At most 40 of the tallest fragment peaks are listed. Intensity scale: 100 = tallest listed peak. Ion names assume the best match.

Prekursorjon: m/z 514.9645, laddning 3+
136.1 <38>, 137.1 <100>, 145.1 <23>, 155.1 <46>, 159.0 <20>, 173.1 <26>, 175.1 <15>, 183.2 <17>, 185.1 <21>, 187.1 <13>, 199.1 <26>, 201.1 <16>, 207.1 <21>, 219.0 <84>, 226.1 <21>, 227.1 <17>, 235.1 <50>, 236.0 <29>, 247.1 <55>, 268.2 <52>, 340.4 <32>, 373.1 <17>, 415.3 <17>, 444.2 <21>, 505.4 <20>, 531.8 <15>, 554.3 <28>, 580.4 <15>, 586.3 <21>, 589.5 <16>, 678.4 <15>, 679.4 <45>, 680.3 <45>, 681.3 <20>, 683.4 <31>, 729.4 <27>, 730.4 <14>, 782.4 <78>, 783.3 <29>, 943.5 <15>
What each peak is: y1 +K[Label:13C(6)15N(2)] (155.1), y2 +A (226.1), y3 +F (373.1), y3(2+) (187.1), y4 +A (444.2), y6 +WV (729.4), y8 +TL (943.5), y10(2+) +PH (589.5), b2 +AT (173.1), b11(2+) (586.3), y1-H2O (137.1), y9-H2O(2+) (531.8), y10-H2O(2+) (580.4), a2 (145.1), immonium W (159.0), y6+i (730.4)
ID: ATGK[Label:13C(6)15N(2)]PHTLWVAFAK[Label:13C(6)15N(2)]
ID confidence: very high
Formula: C61[13C]12H111N15[15N]4O17
Precursor mass error: +1.8 ppm
Matched intensity: 34%
Protein's organism: Homo sapiens
Precursor neutral mass: 1541.872 Da
Order not shown by the fragments: A1-T2, G3-K4, P5-H6, T7-L8, W9-V10

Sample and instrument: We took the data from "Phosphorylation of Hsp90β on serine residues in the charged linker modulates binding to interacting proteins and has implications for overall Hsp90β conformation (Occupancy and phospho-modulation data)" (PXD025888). The sample comes from Homo sapiens. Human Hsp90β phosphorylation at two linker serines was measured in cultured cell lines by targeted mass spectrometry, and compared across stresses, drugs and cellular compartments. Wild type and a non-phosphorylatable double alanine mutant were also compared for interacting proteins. These spectra were measured on Orbitrap Fusion. Fragment masses are of low resolution, good to about 0.5 m/z.